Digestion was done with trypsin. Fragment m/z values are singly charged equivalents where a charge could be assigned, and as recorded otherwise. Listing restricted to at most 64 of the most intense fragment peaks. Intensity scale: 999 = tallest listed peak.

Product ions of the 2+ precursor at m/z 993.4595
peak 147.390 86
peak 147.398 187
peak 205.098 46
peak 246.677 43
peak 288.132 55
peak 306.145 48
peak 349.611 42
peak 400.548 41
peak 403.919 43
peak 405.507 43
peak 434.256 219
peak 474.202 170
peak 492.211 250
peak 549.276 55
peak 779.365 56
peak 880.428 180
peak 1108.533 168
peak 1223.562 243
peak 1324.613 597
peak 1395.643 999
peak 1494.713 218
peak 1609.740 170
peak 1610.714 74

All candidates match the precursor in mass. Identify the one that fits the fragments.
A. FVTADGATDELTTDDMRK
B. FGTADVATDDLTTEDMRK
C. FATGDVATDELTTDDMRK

Result: B, FGTADVATDDLTTEDMRK. Tally of matched b and y ions: 6 for A, 12 for B and 9 for C.

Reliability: almost certain, 99%
Ion assignments:
* 205.098 = b2
* 288.132 = b3-H2O
* 306.145 = b3
* 434.256 = y3
* 474.202 = b5-H2O
* 492.211 = b5
* 779.365 = y6
* 880.428 = y7
* 1108.533 = y9
* 1223.562 = y10
* 1324.613 = y11
* 1395.643 = y12
* 1494.713 = y13
* 1609.740 = y14